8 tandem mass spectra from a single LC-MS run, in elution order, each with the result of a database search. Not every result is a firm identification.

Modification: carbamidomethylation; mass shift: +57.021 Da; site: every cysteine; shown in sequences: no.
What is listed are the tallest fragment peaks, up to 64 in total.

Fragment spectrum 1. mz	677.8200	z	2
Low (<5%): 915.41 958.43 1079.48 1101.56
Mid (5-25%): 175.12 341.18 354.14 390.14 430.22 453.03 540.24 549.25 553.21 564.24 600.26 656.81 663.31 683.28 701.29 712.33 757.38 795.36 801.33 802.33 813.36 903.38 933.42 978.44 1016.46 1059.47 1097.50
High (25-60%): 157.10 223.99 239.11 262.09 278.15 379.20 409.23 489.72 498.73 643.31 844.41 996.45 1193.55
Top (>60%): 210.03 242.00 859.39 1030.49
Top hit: [Carbamyl]-LTTHTDTYTMK [probable, 85%]
Identified fragments:
278.15: y2+
379.20: y3+
643.31: y5+
859.39: y7+
996.45: y8+
498.73: y8++
1097.50: y9+
549.25: y9++
157.10: b1+
712.33: b6+
978.44: y8-H2O+
489.72: y8-H2O++
1079.48: y9-H2O+
540.24: y9-H2O++
341.18: b3-H2O+
795.36: b7-H2O+
958.43: b8-H2O+
1059.47: b9-H2O+
354.14: int HTD

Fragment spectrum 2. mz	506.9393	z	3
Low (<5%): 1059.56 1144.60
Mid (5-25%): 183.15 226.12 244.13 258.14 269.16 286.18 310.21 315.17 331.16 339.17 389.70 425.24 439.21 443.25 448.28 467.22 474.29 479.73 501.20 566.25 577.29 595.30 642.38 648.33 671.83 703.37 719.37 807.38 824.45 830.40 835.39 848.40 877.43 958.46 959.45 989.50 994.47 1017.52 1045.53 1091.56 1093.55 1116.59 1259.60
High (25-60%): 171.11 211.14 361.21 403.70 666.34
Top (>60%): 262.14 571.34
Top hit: IGSGLVQEAAPLVDK and a sodium ion in place of a proton (+21.982 Da), position not fixed by the fragments [probable, 90%]
Identified fragments:
262.14: y2+
361.21: y3+
474.29: y4+
571.34: y5+
286.18: y5++
642.38: y6+
1091.56: y10+
703.37: y14++
171.11: b2+
258.14: b3+
315.17: b4+
1045.53: b11+
244.13: y2-H2O+
666.34: y13-NH3++
183.15: int PL-CO
211.14: int PL
310.21: int PLV
425.24: int PLVD

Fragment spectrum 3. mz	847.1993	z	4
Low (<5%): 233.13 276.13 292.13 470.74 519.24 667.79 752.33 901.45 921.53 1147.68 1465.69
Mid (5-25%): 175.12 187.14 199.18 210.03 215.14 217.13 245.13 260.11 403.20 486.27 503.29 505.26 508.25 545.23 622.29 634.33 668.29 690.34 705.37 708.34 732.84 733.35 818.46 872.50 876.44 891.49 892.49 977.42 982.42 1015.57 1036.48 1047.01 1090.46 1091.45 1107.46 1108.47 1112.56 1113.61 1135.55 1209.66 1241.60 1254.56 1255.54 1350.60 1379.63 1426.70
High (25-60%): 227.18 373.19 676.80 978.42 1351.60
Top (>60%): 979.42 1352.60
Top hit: none found

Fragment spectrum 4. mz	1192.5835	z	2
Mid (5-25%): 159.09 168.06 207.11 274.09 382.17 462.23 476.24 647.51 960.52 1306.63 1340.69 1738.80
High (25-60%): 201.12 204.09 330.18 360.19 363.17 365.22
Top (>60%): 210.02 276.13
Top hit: LSFQVAWNMNTMHYTIEGLK selected as M+1 [possible, 55%]
Identified fragments:
960.52: y8+
1306.63: y11+
201.12: b2+
476.24: b4+
330.18: b3-H2O+
363.17: int SFQ
462.23: int SFQV
159.09: imm. W

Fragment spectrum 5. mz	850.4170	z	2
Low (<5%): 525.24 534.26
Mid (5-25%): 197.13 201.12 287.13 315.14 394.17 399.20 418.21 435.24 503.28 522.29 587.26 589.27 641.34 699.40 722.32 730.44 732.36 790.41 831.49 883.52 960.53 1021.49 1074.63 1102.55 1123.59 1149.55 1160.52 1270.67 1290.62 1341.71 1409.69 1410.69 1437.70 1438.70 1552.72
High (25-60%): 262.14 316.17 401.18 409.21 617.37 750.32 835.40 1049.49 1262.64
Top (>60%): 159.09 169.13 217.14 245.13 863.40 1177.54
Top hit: REDWYLWQIFDK selected as M+1 [confident, 99%]
Identified fragments:
262.14: y2+
409.21: y3+
522.29: y4+
401.18: b3+
587.26: b4+
750.32: b5+
863.40: b6+
1049.49: b7+
525.24: b7++
1177.54: b8+
589.27: b8++
1290.62: b9+
1437.70: b10+
1552.72: b11+
1160.52: b8-NH3+
722.32: a5+
835.40: a6+
1149.55: a8+
1262.64: a9+
1409.69: a10+
315.14: int WQ
159.09: imm. W
1410.69: a10+ 13C
1438.70: b10+ 13C

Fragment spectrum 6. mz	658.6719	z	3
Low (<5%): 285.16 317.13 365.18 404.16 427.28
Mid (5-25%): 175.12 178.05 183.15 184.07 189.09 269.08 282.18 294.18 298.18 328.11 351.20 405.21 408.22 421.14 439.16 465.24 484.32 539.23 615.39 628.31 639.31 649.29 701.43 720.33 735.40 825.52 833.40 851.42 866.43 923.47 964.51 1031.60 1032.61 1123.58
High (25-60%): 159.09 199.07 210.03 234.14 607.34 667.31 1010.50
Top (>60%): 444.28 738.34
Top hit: DH[Oxidation]TSPLAIISGMQYPLSK [likely, 70%]
Identified fragments:
234.14: y2+
444.28: y4+
607.34: y5+
735.40: y6+
866.43: y7+
923.47: y8+
1010.50: y9+
1123.58: y10+
269.08: b2+
667.31: b6+
738.34: b7+
851.42: b8+
964.51: b9+
439.16: b4-H2O+
649.29: b6-H2O+
720.33: b7-H2O+
639.31: a6+
189.09: int TS
282.18: int PLA
298.18: int SPL
317.13: int GMQ
404.16: int SGMQ

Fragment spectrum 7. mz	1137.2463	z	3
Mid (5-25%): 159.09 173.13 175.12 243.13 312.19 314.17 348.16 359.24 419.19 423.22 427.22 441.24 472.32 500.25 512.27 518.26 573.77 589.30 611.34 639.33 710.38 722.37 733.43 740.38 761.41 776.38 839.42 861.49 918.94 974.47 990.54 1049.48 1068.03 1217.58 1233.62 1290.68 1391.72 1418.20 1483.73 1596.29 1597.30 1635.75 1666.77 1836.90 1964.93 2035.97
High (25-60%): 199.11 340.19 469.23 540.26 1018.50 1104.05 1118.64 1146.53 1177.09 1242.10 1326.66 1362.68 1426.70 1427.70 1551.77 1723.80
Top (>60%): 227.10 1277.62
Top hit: VTPEIEAVAEFAVSQLGDCTGDKEQNFLALR selected as M+2 [probable, 90%]
Identified fragments:
175.12: y1+
359.24: y3+
472.32: y4+
733.43: y6+
861.49: y7+
990.54: y8+
1118.64: y9+
1290.68: y11+
1391.72: y12+
1551.77: y13+
776.38: y13++
1666.77: y14+
1723.80: y15+
1836.90: y16+
918.94: y16++
1964.93: y17+
427.22: b4+
740.38: b7+
974.47: y17-NH3++
722.37: b7-H2O+
173.13: a2+
314.17: int IEA
340.19: int PEI
348.16: int AEF
419.19: int AEFA
441.24: int TPEI
469.23: int PEIE
540.26: int PEIEA
639.33: int PEIEAV

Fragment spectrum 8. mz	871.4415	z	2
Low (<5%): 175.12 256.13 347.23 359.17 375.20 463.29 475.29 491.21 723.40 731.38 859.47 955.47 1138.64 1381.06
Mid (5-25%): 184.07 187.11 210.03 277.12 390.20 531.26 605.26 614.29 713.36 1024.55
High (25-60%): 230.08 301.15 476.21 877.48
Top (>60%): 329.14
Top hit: [Carbamyl]-ADVFELFPGTFQTVK [probable, 90%]
Identified fragments:
347.23: y3+
475.29: y4+
723.40: y6+
877.48: y8+
1024.55: y9+
230.08: b2+
329.14: b3+
476.21: b4+
605.26: b5+
859.47: y8-H2O+
301.15: a3+
256.13: int PGT
277.12: int FE
390.20: int FEL
491.21: int DVFE
531.26: int PGTFQ

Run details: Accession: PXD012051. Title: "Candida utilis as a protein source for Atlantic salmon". Species sampled: Salmo salar. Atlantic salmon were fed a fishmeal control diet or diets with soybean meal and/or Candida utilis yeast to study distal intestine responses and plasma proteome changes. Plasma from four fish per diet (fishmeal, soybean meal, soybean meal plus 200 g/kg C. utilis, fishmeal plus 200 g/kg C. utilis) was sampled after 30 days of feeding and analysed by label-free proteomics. Conditions of this sample: material: blood plasma. Digestion: trypsin. Acquired on Q Exactive.